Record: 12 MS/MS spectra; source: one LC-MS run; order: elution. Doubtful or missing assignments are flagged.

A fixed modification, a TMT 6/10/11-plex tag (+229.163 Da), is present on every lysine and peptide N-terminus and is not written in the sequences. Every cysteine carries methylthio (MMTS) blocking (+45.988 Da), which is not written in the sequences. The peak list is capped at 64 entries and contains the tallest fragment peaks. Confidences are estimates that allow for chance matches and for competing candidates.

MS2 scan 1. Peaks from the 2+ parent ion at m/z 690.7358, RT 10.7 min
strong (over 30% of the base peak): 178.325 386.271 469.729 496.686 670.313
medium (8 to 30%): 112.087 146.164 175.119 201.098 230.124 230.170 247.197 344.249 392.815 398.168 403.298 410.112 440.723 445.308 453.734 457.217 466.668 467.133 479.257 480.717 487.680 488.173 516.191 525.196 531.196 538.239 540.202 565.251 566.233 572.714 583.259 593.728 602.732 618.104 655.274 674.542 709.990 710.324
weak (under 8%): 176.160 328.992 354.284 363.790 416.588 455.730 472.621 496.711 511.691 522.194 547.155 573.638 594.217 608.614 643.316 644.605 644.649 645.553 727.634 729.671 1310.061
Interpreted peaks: no ion series assigned
Candidate: none found

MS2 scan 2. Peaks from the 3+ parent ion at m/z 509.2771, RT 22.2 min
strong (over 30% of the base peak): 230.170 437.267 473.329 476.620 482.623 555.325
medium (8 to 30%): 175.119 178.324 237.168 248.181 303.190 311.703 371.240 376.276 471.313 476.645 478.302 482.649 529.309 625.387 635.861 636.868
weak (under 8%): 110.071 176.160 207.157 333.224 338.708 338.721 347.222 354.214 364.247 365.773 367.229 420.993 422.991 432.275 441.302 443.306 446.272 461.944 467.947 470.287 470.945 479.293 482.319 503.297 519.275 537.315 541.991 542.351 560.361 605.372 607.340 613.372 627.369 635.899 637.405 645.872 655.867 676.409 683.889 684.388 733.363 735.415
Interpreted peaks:
- 175.119: y1
- 371.240: y3
- 555.325: y5
- 367.229: b1
- 311.703: b3^2+
- 347.222: b4^2+
- 354.214: y3-NH3
- 537.315: y5-H2O
- 735.415: y7-H3PO4
- 605.372: b3-NH3
- 303.190: b3-NH3^2+
- 676.409: b4-NH3
- 338.708: b4-NH3^2+
- 437.267: b6-H3PO4^2+
- 529.309: b8-H3PO4^2+
- 627.369: b10-H3PO4^2+
- 476.620: precursor-H3PO4^3+
- 110.071: immonium H
- 230.170: cleaved tag
Candidate: HVRAPT[Phospho]PSPVR
P(correct): 0.75
Alternatives: none of these (confidence 0.25)

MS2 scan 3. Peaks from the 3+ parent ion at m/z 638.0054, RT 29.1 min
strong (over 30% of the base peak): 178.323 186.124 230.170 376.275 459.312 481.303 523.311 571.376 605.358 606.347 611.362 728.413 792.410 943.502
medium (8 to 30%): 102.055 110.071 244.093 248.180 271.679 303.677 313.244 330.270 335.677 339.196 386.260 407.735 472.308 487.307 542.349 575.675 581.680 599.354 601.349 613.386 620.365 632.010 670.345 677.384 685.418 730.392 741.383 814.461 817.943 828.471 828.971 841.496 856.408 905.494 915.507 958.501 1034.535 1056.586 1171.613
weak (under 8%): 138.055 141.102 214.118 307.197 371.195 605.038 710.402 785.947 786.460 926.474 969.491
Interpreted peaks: no ion series assigned
Candidate: unidentified

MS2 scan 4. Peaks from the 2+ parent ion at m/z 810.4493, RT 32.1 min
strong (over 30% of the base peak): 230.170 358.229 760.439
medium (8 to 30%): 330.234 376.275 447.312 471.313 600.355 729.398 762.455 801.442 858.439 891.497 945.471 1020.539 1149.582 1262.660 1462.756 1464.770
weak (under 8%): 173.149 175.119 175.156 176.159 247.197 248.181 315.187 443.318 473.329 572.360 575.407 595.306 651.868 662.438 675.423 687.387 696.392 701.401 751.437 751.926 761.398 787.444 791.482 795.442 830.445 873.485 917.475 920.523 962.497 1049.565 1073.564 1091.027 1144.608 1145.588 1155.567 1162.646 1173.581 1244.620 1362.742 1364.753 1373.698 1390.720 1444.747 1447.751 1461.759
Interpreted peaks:
- 376.275: y1
- 675.423: y4
- 1149.582: y8
- 1262.660: y9
- 358.229: b1
- 471.313: b2
- 572.360: b3
- 701.401: b4
- 830.445: b5
- 945.471: b6
- 1244.620: b9
- 330.234: a1
- 443.318: a2
- 917.475: a6
- 801.442: precursor-H2O^2+
- 230.170: cleaved tag
Candidate: QITEEDLEGK
P(correct): 0.85
Alternatives: none of these (confidence 0.15)
Theoretical neutral mass: 1618.8820 Da; Explained intensity: 36%; Source protein: U4/U6.U5 small nuclear ribonucleoprotein 27 kDa protein (Snrnp27, Q8K194); Species: Mus musculus

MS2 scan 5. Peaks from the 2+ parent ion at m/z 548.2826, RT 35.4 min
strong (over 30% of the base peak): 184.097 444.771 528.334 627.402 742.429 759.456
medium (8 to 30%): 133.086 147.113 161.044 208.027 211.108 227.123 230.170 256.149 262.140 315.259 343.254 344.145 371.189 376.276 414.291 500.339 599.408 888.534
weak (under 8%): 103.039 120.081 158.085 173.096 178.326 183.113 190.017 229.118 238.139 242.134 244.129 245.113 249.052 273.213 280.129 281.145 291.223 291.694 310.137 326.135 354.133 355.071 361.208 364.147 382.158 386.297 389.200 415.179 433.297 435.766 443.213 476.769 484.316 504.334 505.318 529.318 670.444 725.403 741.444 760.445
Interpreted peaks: no ion series assigned
Candidate: none found

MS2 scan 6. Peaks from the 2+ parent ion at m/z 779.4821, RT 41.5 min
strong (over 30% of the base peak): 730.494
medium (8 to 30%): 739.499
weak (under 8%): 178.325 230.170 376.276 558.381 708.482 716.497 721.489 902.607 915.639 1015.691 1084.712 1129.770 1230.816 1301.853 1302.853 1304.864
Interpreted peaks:
- 376.276: y1
- 902.607: b4
- 1015.691: b5
- 558.381: y3-H3PO4
- 915.639: y4-H3PO4
- 1129.770: y6-H3PO4
- 1084.712: b6-H3PO4
- 730.494: precursor-H3PO4^2+
- 230.170: cleaved tag
Candidate: TTIKIS[Phospho]K
P(correct): 0.95
Theoretical neutral mass: 1556.9511 Da; Explained intensity: 77%; Source protein: Titin (Ttn, A2ASS6); Species: Mus musculus

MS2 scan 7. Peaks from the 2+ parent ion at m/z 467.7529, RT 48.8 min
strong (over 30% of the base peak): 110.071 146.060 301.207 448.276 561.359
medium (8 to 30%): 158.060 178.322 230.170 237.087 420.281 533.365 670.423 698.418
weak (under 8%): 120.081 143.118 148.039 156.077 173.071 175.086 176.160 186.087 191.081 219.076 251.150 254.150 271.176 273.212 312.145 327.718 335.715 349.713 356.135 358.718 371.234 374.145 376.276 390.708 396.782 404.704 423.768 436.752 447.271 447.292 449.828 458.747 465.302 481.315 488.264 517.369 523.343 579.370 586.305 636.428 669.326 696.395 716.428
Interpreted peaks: no ion series assigned
Candidate: no peptide assigned

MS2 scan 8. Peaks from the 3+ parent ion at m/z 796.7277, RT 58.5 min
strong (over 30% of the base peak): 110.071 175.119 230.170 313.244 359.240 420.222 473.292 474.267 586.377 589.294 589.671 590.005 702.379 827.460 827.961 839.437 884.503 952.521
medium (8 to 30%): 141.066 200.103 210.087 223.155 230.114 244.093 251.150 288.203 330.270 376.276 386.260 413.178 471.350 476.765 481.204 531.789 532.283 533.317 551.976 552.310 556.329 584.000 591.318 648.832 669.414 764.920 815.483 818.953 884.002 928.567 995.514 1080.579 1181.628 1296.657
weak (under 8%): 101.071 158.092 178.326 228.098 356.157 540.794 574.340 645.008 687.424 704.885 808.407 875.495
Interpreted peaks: no ion series assigned
Candidate: no reliable match

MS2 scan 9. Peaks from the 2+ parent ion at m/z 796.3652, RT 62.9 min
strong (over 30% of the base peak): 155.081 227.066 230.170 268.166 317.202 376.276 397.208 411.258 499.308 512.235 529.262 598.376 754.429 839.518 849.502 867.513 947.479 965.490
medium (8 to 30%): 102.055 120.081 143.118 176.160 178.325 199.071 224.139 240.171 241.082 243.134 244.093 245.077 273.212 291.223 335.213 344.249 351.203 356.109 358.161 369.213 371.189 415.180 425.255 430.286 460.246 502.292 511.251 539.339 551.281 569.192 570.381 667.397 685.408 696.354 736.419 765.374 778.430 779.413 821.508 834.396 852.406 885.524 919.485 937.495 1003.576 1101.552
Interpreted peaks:
- 499.308: y4
- 598.376: y5
- 765.374: y6
- 852.406: y7
- 667.397: y6-H3PO4
- 754.429: y7-H3PO4
- 834.396: y7-H2O
- 230.170: cleaved tag
Candidate: QGS[Phospho]GTSS[Phospho]VPARR
P(correct): 0.20
Alternatives: QGSGT[Phospho]SS[Phospho]VPARR (confidence 0.15); QGSGTS[Phospho]S[Phospho]VPARR (confidence 0.15); QGS[Phospho]GTS[Phospho]SVPARR (confidence 0.05); none of these (confidence 0.45)
The peaks do not settle the modification site.

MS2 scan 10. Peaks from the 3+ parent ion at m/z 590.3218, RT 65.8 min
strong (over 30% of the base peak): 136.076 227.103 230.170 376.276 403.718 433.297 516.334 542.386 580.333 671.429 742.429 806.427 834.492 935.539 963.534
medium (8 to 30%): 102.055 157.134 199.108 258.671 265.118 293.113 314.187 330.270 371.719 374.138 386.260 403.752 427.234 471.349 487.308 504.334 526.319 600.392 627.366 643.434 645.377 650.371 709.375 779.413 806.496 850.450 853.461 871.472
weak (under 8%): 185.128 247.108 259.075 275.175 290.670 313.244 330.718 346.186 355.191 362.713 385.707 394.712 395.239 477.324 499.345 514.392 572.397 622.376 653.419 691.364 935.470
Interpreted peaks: no ion series assigned
Candidate: no confident match

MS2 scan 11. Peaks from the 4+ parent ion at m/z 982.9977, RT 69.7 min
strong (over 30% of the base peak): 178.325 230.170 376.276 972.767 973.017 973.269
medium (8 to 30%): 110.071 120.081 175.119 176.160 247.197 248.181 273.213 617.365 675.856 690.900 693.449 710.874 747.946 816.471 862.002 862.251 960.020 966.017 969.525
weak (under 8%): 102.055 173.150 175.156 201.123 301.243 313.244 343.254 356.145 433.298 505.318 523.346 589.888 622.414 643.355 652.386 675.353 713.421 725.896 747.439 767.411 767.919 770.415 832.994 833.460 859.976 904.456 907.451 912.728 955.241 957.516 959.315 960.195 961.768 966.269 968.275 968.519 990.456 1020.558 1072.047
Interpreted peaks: no ion series assigned
Candidate: unknown

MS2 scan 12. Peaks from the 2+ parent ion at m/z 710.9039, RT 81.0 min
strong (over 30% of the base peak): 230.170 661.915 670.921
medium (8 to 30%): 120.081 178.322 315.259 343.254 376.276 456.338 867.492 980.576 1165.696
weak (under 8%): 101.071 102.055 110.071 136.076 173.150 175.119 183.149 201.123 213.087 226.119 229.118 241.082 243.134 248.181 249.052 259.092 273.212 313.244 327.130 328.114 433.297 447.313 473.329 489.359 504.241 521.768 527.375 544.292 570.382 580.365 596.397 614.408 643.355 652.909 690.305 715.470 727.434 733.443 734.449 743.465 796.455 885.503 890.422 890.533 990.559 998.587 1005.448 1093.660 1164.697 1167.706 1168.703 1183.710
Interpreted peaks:
- 376.276: y1
- 433.297: y2
- 580.365: y3
- 727.434: y4
- 343.254: b1
- 456.338: b2
- 527.375: b3
- 796.455: y5-H3PO4
- 867.492: y6-H3PO4
- 980.576: y7-H3PO4
- 596.397: b4-H3PO4
- 743.465: b5-H3PO4
- 890.533: b6-H3PO4
- 315.259: a1
- 661.915: precursor-H3PO4^2+
- 120.081: immonium F
- 230.170: cleaved tag
Candidate: ILAS[Phospho]FFGK
P(correct): 0.95
Theoretical neutral mass: 1419.7933 Da; Explained intensity: 58%; Source protein: Kynurenine--oxoglutarate transaminase 1 (Kyat1, Q8BTY1); Species: Mus musculus

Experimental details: Material from Mus musculus was analysed. Tissue proteins extracted, trypsin digested, TMT 10-plex labeled and pooled; acetyl-lysine immunoaffinity enrichment, then TiO2 phosphopeptide enrichment of flow-through; 2D nanoLC-MS/MS on Dionex UltiMate 3000 with Orbitrap Fusion Lumos, MS2 quantification. Conditions of this sample: strain: C57BL/6J; material: quadriceps muscle; extract: TiO2 phosphopeptide enrichment (acetyl-lysine flow-through); sex: male; mixed groups: young, aged, aged + Corylin, pooled reference. The digest was prepared with trypsin. Instrument | Orbitrap Fusion Lumos.